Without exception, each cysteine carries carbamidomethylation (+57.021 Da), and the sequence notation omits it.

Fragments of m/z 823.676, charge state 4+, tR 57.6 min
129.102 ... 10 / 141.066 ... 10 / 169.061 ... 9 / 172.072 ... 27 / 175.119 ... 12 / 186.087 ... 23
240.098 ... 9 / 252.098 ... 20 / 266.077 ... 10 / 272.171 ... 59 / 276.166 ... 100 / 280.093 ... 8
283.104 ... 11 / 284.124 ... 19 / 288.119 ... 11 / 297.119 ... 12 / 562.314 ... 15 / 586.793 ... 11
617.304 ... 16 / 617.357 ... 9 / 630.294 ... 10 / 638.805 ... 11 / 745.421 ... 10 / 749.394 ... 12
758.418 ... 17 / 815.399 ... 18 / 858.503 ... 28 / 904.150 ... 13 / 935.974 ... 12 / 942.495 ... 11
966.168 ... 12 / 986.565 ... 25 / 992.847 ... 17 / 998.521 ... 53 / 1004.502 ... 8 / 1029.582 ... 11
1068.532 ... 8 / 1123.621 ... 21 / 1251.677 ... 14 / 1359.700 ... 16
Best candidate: [Acetyl]-QQPADAAARPGVHETLNEIQHQLQLLDTR, fairly confident
PTMs: acetylation on the N-terminus; Explained intensity: 47%; Bond coverage: 12 of 28; Source protein: EMILIN-1 (EMILIN1, Q9Y6C2); Residues: 222-250; Protein's organism: Homo sapiens; Order not shown by the fragments: Q1-Q2, A6-I19, L25-D27
Annotated peaks:
175.119 → y(1)
276.166 → y(2)
284.124 → internal-PAD
562.314 → y(9)++
617.357 → y(5)
745.421 → y(6)
858.503 → y(7)
904.150 → y(24)+++
942.495 → y(25)+++
966.168 → y(26)+++
986.565 → y(8)
998.521 → y(27)+++
1123.621 → y(9)
1251.677 → y(10)

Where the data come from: Species: Homo sapiens. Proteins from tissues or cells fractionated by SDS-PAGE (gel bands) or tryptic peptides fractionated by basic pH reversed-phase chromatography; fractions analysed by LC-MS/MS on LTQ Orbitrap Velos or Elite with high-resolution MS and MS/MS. Recorded for this sample: clinical group: histologically normal; time: fetal; material: testis; extract: basic reversed-phase peptide fractionation; method: basic reversed-phase fractionation, LTQ Orbitrap Elite; fraction: 23. Cleavage enzyme: trypsin. Acquired with HCD fragmentation.